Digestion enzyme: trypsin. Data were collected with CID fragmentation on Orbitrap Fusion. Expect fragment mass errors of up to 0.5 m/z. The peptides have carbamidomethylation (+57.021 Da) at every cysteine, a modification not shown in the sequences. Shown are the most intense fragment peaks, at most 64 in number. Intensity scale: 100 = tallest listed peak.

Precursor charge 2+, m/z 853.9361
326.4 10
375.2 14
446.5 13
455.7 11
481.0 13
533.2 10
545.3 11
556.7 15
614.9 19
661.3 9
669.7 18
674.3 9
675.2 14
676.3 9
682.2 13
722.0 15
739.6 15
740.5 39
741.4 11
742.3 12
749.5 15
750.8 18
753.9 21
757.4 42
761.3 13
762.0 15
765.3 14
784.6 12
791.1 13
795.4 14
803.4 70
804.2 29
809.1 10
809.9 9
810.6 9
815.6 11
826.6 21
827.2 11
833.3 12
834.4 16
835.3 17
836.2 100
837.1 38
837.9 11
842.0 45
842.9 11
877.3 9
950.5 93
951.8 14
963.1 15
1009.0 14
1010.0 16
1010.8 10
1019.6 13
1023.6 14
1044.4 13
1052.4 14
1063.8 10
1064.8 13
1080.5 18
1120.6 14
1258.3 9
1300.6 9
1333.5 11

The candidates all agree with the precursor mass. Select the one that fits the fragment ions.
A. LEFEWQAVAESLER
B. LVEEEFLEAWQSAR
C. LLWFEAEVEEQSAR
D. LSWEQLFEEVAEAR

The answer is LSWEQLFEEVAEAR, option D. The b and y ions that match come to 2 for A, 1 for B, 1 for C and 10 for D.

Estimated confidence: 0.99
Fragment annotation: 375.2: y3, 545.3: y5, 674.3: y6, 803.4: y7, 950.5: y8, 753.9: y12(2+), 757.4: b6, 740.5: b6-17, 741.4: b6-17+i, 804.2: y7+i